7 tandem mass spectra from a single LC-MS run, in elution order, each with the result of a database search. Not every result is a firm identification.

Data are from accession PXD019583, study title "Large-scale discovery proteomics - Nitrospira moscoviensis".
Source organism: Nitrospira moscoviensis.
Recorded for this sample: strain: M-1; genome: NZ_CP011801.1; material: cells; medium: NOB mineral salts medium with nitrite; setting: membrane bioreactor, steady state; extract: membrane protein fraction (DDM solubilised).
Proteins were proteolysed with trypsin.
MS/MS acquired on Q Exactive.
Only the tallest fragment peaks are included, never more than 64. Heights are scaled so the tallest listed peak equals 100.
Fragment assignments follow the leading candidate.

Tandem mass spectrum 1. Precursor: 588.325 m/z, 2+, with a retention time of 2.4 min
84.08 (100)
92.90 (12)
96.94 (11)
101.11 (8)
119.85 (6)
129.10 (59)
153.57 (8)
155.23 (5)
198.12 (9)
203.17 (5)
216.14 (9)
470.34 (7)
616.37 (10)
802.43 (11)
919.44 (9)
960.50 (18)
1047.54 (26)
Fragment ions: 616.37 -> y5 | 802.43 -> y7 | 960.50 -> y9 | 1047.54 -> y10 | 216.14 -> b2 | 129.10 -> y1-18 | 198.12 -> b2-18 | 101.11 -> a1 | 84.08 -> imm(K-17)
Hits:
  KSSAGELERAK, probable, 90%
Bond coverage: 4 of 10 | Protein's organism: Nitrospira moscoviensis

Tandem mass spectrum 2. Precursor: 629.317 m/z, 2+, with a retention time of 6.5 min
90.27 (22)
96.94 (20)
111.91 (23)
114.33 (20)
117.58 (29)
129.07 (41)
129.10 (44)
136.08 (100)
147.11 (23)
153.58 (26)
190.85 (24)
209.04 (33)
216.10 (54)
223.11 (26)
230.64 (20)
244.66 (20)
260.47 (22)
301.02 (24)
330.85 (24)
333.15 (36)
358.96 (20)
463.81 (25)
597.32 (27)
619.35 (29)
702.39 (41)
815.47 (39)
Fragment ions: 147.11 -> y1 | 619.35 -> y5 | 129.07 -> b2 | 216.10 -> b3 | 129.10 -> y1-18 | 702.39 -> y6-64 | 136.08 -> imm(Y)
Hits:
  AGSYLM(+15.99)SRQTK, uncertain, 55%

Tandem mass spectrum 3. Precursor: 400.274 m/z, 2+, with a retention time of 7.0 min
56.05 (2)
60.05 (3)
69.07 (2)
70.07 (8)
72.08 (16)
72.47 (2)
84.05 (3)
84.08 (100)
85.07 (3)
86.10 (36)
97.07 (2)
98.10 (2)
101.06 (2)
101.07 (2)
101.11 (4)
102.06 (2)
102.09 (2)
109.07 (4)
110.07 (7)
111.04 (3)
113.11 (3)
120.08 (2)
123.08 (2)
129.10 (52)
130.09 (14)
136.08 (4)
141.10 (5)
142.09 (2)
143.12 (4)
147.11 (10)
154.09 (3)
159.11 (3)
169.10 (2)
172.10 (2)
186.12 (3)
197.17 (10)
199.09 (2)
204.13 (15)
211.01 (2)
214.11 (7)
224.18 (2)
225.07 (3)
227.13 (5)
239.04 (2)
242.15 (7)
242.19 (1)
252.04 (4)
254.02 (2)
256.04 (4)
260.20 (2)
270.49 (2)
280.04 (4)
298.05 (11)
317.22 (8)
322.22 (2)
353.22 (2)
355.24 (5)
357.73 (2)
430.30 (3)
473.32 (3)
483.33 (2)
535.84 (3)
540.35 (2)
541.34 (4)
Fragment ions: -
Hits: no peptide assigned

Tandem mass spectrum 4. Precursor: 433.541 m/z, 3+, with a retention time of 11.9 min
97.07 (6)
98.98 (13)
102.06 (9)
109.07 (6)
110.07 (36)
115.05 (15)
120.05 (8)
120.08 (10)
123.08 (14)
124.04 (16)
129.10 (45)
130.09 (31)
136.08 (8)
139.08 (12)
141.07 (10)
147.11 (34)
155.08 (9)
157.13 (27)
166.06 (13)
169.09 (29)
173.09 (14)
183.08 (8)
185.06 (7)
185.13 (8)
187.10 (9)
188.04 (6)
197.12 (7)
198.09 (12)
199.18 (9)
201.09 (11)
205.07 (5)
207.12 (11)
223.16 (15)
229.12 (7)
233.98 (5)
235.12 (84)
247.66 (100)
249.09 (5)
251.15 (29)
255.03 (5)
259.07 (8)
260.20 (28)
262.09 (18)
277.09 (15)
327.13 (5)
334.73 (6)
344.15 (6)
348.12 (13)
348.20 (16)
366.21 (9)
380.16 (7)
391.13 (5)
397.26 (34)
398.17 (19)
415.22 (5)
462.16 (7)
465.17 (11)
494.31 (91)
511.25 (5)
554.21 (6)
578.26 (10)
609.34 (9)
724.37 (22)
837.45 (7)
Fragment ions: 147.11 -> y1 | 260.20 -> y2 | 397.26 -> y3 | 494.31 -> y4 | 247.66 -> y4^2 | 609.34 -> y5 | 724.37 -> y6 | 837.45 -> y7 | 115.05 -> b2 | 262.09 -> b3 | 391.13 -> b4 | 462.16 -> b5 | 129.10 -> y1-18 | 130.09 -> y1-17 | 198.09 -> b3-64 | 327.13 -> b4-64 | 398.17 -> b5-64 | 511.25 -> b6-64 | 157.13 -> internal AL-28 | 173.09 -> internal EA-28 | 183.08 -> internal EA-18 | 185.13 -> internal AL | 201.09 -> internal EA | 205.07 -> internal GM(+15.99) | 207.12 -> internal PH-28 | 223.16 -> internal HI-28 | 229.12 -> internal LD | 235.12 -> internal PH | 251.15 -> internal HI | 259.07 -> internal M(+15.99)E-18 | 277.09 -> internal M(+15.99)E | 344.15 -> internal LDD | 348.12 -> internal M(+15.99)EA | 348.20 -> internal PHI | 465.17 -> internal DDPH | 102.06 -> imm(E) | 110.07 -> imm(H)
Hits:
  GGM(+15.99)EALDDPHIK, secure, 99%
Bond coverage: 10 of 11 | Protein's organism: Nitrospira moscoviensis

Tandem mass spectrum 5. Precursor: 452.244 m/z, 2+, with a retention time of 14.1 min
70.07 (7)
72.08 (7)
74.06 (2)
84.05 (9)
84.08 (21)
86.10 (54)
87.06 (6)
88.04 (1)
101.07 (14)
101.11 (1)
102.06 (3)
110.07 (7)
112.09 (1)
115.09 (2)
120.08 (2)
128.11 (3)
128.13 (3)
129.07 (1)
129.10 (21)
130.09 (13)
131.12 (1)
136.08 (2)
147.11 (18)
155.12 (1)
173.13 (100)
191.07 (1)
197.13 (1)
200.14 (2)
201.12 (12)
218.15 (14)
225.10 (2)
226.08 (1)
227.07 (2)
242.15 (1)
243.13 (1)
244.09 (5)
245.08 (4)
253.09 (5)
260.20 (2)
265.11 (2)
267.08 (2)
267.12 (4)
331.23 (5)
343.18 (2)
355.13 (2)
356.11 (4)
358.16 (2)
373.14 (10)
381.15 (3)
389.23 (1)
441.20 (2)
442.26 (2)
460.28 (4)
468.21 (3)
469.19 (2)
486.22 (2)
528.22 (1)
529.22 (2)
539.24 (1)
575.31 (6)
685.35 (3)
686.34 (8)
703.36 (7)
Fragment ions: 147.11 -> y1 | 218.15 -> y2 | 331.23 -> y3 | 460.28 -> y4 | 575.31 -> y5 | 703.36 -> y6 | 201.12 -> b2 | 686.34 -> b6 | 129.10 -> y1-18 | 130.09 -> y1-17 | 200.14 -> y2-18 | 442.26 -> y4-18 | 685.35 -> y6-18 | 343.18 -> y6-18^2 | 173.13 -> a2 | 227.07 -> internal DE-18 | 242.15 -> internal LQ | 243.13 -> internal EI | 244.09 -> internal QD | 245.08 -> internal DE | 355.13 -> internal QDE-18 | 358.16 -> internal DEI | 373.14 -> internal QDE | 486.22 -> internal LQDE | 84.05 -> imm(E-18) | 84.08 -> imm(K-17) | 86.10 -> imm(L/I) | 88.04 -> imm(D) | 101.07 -> imm(Q) | 101.11 -> imm(K) | 102.06 -> imm(E)
Hits:
  SLQDEIAK, secure, 99%
Bond coverage: 6 of 7 | Protein's organism: Nitrospira moscoviensis

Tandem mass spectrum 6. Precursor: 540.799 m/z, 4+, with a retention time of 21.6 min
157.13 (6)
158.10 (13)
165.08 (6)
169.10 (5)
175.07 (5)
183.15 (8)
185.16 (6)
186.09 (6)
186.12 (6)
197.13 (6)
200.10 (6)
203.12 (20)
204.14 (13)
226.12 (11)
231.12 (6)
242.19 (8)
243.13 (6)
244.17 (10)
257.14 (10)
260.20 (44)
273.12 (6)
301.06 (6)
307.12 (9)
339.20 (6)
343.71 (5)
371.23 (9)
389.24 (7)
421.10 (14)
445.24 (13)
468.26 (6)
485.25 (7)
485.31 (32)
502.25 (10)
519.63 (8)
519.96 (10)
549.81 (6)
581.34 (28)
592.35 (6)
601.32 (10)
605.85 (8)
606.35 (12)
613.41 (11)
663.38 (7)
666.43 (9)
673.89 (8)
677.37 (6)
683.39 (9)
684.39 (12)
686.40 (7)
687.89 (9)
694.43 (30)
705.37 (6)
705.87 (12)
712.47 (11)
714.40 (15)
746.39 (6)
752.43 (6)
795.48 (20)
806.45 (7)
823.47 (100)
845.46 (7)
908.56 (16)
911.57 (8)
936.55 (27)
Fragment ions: -
Hits: none found

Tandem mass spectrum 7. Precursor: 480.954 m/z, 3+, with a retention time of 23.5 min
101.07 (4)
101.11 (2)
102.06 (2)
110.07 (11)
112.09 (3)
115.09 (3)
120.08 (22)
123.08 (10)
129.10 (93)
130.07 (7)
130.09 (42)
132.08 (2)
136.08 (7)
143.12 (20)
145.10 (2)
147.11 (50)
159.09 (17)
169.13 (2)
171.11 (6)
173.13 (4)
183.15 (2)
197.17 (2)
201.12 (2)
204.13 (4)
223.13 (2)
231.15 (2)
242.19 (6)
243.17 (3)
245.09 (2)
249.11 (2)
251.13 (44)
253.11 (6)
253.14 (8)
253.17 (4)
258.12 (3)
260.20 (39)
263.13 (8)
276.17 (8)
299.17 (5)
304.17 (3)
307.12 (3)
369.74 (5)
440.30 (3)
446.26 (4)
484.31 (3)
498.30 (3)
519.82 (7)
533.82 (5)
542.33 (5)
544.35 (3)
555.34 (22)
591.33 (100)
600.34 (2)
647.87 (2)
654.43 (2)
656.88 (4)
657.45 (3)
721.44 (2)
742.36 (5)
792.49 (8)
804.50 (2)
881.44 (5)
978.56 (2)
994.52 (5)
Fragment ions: 147.11 -> y1 | 260.20 -> y2 | 446.26 -> y4 | 171.11 -> b2 | 440.30 -> b4 | 369.74 -> b7^2 | 498.30 -> b9^2 | 533.82 -> b10^2 | 591.33 -> b11^2 | 647.87 -> b12^2 | 129.10 -> y1-18 | 130.09 -> y1-17 | 242.19 -> y2-18 | 243.17 -> y2-17 | 721.44 -> b7-17 | 792.49 -> b8-17 | 978.56 -> b9-17 | 143.12 -> a2 | 258.12 -> internal AW | 101.11 -> imm(K) | 112.09 -> imm(R-17) | 159.09 -> imm(W)
Hits:
  GIIRAARAWADLK, secure, 98%
Bond coverage: 7 of 12 | Protein's organism: Nitrospira moscoviensis